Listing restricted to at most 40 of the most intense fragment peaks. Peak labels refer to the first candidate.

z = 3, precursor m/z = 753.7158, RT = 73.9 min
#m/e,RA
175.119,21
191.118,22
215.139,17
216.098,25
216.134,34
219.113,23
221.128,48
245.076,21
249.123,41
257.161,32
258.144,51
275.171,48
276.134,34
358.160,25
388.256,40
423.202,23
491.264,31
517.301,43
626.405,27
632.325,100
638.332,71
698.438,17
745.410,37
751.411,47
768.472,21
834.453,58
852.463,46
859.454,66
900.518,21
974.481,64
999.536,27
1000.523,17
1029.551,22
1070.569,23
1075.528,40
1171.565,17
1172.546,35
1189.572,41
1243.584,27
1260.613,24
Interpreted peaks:
internal-FA-CO: 191.12
internal-IT: 215.14
internal-NT: 216.10
b2: 216.13
internal-FA: 219.11
internal-TF-CO: 221.13
internal-DE: 245.08
internal-TF: 249.12
y2-H2O: 257.16
y2-NH3: 258.14
y2: 275.17
internal-GFA: 276.13
internal-IDE: 358.16
y3: 388.26
internal-GFAF: 423.20
b5: 491.26
y4: 517.30
y5: 632.33
b6: 638.33
y6: 745.41
b7: 751.41
b8-H2O: 834.45
b8: 852.46
y7: 859.45
y8: 974.48
b9: 999.54
b10: 1070.57
y9: 1075.53
y10-H2O: 1171.57
y10-NH3: 1172.55
y10: 1189.57
y11-NH3: 1243.58
y11: 1260.61
Proposed peptide: SKGFAFITFANTDNIDEIQK
Estimated confidence: 99%
Could also be: n/a
Chemical formula: C102H155N25O33
Error: +1.6 ppm
Intensity explained: 90%
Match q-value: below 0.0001
Protein: RRM domain-containing protein (DPMN_128758, A0A9D4H026)
Location: 61-80
Observed mass: 2258.126 Da
Order not fixed by the main ion series: S1-K2, G3-A5, Q19-K20

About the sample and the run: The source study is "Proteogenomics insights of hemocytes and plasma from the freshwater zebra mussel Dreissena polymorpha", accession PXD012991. This one is from Dreissena polymorpha. enzyme=trypsin. Run on Q Exactive.